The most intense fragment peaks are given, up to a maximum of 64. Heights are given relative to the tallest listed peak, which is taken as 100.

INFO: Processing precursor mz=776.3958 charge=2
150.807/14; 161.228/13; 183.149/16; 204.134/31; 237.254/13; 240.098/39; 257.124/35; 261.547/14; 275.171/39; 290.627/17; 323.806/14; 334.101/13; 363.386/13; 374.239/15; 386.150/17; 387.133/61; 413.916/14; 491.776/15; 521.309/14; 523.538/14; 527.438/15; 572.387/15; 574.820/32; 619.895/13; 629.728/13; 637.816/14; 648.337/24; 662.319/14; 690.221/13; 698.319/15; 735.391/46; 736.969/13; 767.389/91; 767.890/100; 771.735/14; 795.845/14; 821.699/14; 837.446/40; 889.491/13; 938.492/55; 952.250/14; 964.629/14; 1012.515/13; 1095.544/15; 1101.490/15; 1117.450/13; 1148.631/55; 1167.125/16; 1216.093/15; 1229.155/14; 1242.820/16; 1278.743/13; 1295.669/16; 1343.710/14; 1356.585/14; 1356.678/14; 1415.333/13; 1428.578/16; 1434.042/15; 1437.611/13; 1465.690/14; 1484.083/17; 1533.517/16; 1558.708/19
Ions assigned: {"204.134": "y2", "240.098": "b2-17", "257.124": "b2", "275.171": "y3", "374.239": "y4", "386.150": "b3-18", "387.133": "b3-17", "521.309": "y5", "574.820": "y11^2+", "648.337": "y12^2+", "698.319": "b6-17", "767.389": "prec-18^2+", "767.890": "prec-18^2+ 13C", "837.446": "y8", "938.492": "y9", "1148.631": "y11", "1295.669": "y12"}
First choice: QQM[+15.9949]PITSQTFVAGK, probability 99%
Elemental formula: C67H110N18O22S
Calculated monoisotopic mass: 1550.7763 Da
Precursor mass error: +0.5 ppm
Bonds covered: 8 of 13
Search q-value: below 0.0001
Measured neutral mass: 1550.777 Da
Residues the ladder does not order: P4-I5, S7-T9, G13-K14

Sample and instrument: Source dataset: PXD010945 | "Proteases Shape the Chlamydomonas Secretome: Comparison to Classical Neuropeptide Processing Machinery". This one is from Chlamydomonas reinhardtii. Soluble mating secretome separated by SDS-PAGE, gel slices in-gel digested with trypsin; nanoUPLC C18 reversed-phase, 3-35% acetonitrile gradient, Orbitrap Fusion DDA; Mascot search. Conditions of this sample: material: soluble secretome of mating gametes; extract: SDS-PAGE gel slice, tryptic digest. enzyme=trypsin. MS used: Orbitrap Fusion.